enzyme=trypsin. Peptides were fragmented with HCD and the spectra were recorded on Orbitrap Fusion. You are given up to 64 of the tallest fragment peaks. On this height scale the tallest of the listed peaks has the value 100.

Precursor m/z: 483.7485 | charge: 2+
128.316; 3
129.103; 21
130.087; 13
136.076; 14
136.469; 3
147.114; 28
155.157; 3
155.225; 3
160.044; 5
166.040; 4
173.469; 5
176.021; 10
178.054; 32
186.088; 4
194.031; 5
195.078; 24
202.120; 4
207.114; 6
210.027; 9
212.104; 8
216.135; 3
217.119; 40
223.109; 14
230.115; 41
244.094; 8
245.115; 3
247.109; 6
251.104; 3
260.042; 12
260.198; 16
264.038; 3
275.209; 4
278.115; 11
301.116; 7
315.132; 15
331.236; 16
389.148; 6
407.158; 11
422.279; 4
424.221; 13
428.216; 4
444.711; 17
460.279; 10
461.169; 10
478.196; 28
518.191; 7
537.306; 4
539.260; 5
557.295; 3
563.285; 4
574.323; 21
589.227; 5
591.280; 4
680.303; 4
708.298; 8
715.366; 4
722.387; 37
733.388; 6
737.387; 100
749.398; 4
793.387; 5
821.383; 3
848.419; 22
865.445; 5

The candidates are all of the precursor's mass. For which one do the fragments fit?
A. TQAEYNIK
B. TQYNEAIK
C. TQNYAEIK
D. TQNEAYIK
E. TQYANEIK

Option B: TQYNEAIK.

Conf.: near certain, 99%
Ions assigned: 737.39 [y(6)], 230.12 [b(2)], 147.11 [y(1)], 478.20 [int YNEA], 848.42 [y(7)-NH3], 129.10 [y(1)-H2O], 574.32 [y(5)], 260.20 [y(2)], 331.24 [y(3)], 315.13 [int NEA], 136.08 [immonium Y], 424.22 [y(7)-H2O++], 130.09 [y(1)-NH3], 278.12 [int YN], 407.16 [int YNE], 460.28 [y(4)], 212.10 [b(2)-H2O], 244.09 [int NE], 389.15 [int YNE-H2O], 865.45 [y(7)], 202.12 [a(2)], 428.22 [int NEAI], 557.30 [y(5)-NH3]